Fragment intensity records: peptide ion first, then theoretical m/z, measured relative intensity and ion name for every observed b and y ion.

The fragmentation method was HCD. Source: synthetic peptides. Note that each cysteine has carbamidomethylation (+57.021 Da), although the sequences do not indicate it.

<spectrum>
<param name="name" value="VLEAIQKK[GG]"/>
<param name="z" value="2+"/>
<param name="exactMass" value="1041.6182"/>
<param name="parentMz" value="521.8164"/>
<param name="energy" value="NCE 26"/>
<moz>213.160 261.156 315.700 342.202 389.251 413.239 415.740 472.282 517.309 526.324 630.393 654.382 701.430 782.477 830.473 943.557</moz>
<int>62 7 2 19 15 19 10 17 28 5 30 2 49 1 100 10</int>
<ion>"b2" "y1" "y4(2+)" "b3" "y2" "b4" "y6(2+)" "y7(2+)" "y3" "b5" "y4" "b6" "y5" "b7" "y6" "y7"</ion>
</spectrum>

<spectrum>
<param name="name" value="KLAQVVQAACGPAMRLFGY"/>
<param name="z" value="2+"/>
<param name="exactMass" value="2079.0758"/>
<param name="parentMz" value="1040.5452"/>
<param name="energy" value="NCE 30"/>
<moz>182.081 242.186 313.223 386.171 441.282 540.350 639.419 655.356 767.477 786.397 791.421 838.515 847.963 909.552 919.956 921.497 950.008 954.487 976.498 1011.508 1069.582 1126.604 1171.539 1242.576 1313.613 1425.734 1441.672 1540.740</moz>
<int>12 17 38 6 25 98 93 31 56 19 37 53 30 43 9 62 21 48 14 96 27 17 88 100 92 8 77 25</int>
<ion>"y1" "b2" "b3" "y3" "b4" "b5" "b6" "y5" "b7" "y6" "b15(2+)" "b8" "b16(2+)" "b9" "y17(2+)" "b17(2+)" "b18(2+)" "y8" "y18(2+)" "y9" "b10" "b11" "y10" "y11" "y12" "b14" "y13" "y14"</ion>
</spectrum>

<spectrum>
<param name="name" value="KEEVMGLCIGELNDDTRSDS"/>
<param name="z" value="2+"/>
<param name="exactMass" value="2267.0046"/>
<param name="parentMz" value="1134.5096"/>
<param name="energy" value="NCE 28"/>
<moz>258.145 387.187 486.256 565.258 617.296 674.318 680.285 787.402 795.312 909.354 947.432 980.959 1022.439 1060.517 1081.988 1117.538 1151.481 1208.503 1246.581 1321.587 1481.617</moz>
<int>20 21 33 97 45 16 42 74 10 26 25 19 29 44 100 9 17 67 15 22 28</int>
<ion>"b2" "b3" "b4" "y5" "b5" "b6" "y6" "b7" "y7" "y8" "b8" "b17(2+)" "y9" "b9" "b19(2+)" "b10" "y10" "y11" "b11" "y12" "y13"</ion>
</spectrum>